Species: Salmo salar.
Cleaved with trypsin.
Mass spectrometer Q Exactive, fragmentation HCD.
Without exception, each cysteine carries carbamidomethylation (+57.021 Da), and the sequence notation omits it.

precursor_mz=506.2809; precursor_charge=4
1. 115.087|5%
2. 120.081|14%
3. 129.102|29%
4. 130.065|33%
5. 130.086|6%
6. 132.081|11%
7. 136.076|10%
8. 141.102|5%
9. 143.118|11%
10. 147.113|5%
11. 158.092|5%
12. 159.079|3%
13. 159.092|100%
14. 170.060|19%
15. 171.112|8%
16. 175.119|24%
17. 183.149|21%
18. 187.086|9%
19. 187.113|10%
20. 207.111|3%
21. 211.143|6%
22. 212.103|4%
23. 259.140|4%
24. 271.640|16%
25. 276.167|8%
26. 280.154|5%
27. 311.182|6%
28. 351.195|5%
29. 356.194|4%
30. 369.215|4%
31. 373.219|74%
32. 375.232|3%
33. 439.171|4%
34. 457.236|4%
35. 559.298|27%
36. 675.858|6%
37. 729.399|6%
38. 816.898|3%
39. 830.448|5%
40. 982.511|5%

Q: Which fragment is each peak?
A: 175.119 [y1]; 276.167 [y2]; 373.219 [y3]; 187.113 [y3(2+)]; 559.298 [y4]; 280.154 [y4(2+)]; 729.399 [y6]; 830.448 [y7]; 457.236 [b4]; 982.511 [b8]; 675.858 [b12(2+)]; 158.092 [y1-17]; 259.140 [y2-17]; 356.194 [y3-17]; 271.640 [y4-17(2+)]; 211.143 [b2-17]; 143.118 [int(GI-28)]; 171.112 [int(GI)]; 212.103 [int(NP)]; 369.215 [int(PITG)]; 159.092 [immonium W]

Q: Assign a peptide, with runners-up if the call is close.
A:
1) VKDNPNKWPITGIWPTR	99%

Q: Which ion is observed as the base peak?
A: The peak at m/z 159.092 is assigned to immonium W, which represents the immonium ion of tryptophan.